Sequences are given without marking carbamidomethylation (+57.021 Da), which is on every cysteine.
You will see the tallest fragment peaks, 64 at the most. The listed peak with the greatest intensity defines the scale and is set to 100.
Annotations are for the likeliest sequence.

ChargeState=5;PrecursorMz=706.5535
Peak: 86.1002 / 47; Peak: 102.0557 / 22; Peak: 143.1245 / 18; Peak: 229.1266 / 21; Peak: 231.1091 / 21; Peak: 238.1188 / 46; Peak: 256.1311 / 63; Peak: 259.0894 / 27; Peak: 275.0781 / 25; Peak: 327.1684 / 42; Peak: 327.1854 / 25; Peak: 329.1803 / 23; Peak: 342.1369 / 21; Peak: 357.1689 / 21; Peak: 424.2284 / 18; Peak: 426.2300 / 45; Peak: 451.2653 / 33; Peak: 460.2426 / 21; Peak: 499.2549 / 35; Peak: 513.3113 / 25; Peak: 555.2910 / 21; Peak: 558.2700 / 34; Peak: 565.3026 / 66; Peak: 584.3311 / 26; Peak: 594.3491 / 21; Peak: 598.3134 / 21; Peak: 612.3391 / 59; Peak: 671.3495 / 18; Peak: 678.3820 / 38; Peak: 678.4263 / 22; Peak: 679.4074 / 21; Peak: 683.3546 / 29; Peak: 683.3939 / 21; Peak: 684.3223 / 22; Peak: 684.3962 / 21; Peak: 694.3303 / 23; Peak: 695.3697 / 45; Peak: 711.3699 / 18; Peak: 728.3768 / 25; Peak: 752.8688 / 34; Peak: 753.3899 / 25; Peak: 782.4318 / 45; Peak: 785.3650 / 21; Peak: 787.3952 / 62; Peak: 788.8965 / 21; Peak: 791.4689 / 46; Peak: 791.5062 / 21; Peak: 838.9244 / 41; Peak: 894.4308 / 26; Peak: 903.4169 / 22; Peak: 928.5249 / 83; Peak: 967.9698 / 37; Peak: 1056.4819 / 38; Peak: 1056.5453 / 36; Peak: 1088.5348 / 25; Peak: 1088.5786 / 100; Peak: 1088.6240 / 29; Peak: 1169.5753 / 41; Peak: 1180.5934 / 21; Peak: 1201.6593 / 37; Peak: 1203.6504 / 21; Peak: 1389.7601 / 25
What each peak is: 1088.5786: y8+; 928.5249: y7+; 565.3026: y4+; 256.1311: PSA internal; 787.3952: y21+++; 612.3391: b7+; 238.1188: PSA-H2O internal; 791.4689: y6+; 695.3697: y11++; 782.4318: b9+; 327.1684: PSAA internal; 838.9244: y14++; 1169.5753: b12+; 678.3820: y5+; 967.9698: y16++; 1201.6593: y9+; 499.2549: b6+; 752.8688: y12++; 451.2653: y3+; 894.4308: y15-H2O++; 275.0781: CN internal; 1088.5348: y19++; 329.1803: SAAV internal; 102.0557: immonium E; 1180.5934: y21++
Possible identities: {"AAGELGIAVCNIPSAAVEETADSTICHILNLYR": "99%"}
Chemical formula: C151H246N42O51S2
Precursor error: -2.2 ppm
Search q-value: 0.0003
Protein match: C-terminal-binding protein 2 (CTBP2, P56545)
Position in protein: 115-147
Species: Homo sapiens

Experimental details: Derived from Homo sapiens. Protease: trypsin. The instrument used was TripleTOF 5600.